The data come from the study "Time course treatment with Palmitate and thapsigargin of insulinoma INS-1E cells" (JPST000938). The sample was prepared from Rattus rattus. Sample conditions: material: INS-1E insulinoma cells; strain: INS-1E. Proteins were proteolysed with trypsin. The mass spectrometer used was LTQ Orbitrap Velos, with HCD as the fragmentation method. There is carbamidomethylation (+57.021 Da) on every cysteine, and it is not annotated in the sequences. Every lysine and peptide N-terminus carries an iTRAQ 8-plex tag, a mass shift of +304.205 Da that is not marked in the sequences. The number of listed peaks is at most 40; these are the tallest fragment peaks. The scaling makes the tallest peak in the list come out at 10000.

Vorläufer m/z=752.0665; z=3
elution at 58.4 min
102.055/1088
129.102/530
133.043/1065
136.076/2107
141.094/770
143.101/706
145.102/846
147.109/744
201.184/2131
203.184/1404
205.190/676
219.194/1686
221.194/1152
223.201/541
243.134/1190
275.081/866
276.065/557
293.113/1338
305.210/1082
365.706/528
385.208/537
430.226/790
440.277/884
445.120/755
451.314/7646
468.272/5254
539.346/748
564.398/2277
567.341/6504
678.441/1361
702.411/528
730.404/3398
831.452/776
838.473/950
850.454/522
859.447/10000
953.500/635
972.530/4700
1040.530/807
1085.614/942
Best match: YVYELLESDCNLK - secure
Mods: only the fixed ones
Theoretical neutral mass: 2253.1812 Da
Peak labels: [(451.314, "y1"), (564.398, "y2"), (678.441, "y3"), (838.473, "y4"), (953.500, "y5"), (1040.530, "y6"), (468.272, "b1"), (567.341, "b2"), (730.404, "b3"), (859.447, "b4"), (972.530, "b5"), (1085.614, "b6"), (440.277, "a1"), (539.346, "a2"), (702.411, "a3"), (831.452, "a4"), (243.134, "int EL"), (275.081, "int CN"), (276.065, "int DC"), (293.113, "int YE"), (102.055, "immonium E"), (133.043, "immonium C(cam)"), (136.076, "immonium Y"), (305.210, "cleaved tag")]